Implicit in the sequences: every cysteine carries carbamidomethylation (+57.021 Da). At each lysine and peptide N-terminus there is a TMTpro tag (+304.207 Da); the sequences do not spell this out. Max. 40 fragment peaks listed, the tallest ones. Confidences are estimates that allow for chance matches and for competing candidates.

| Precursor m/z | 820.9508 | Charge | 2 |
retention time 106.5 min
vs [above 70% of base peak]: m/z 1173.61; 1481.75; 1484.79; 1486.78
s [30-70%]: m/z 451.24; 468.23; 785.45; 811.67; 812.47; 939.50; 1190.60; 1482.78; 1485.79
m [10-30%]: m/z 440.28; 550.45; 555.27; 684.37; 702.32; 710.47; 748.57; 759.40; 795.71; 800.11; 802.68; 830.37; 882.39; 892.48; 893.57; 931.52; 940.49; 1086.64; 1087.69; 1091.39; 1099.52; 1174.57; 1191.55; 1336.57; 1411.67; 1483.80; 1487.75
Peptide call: YSFGATCVK
Match probability: 99%
Chemical formula: C62[13C]14H119N13[15N]4O20S; Monoisotopic mass: 1639.8889 Da; Mass error: -1.1 ppm; Share of listed intensity explained: 43%; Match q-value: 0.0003; Source protein: Epidermal growth factor receptor (EGFR, P00533); Protein positions: 285-293; Species: Homo sapiens
Peak labels:
m/z 1173.61: y(8)
m/z 451.24: y(1)
m/z 468.23: b(1)
m/z 1190.60: b(8)
m/z 939.50: y(6)
m/z 931.52: b(6)
m/z 1086.64: y(7)
m/z 1174.57: y(8) iso1
m/z 759.40: b(4)
m/z 555.27: b(2)
m/z 710.47: y(3)
m/z 830.37: b(5)
m/z 1191.55: b(8) iso1
m/z 1091.39: b(7)
m/z 702.32: b(3)
m/z 1087.69: y(7) iso1
m/z 550.45: y(2)
m/z 940.49: y(6) iso1
m/z 440.28: a(1)
m/z 882.39: y(5)
m/z 684.37: b(3)-H2O

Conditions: The material is from Homo sapiens. Recorded for this sample: strain: HEK293A; material: cells; extract: streptavidin pulldown of biotinylated proteins; multiplexed conditions: Galphaq(Q209L)-TurboID, Galphaq(wild type)-TurboID, TurboID-CaaX control. Digestion was done with trypsin. Fragment spectra were generated by CID and measured on Orbitrap Fusion. Fragment masses are of low resolution, good to about 0.5 m/z.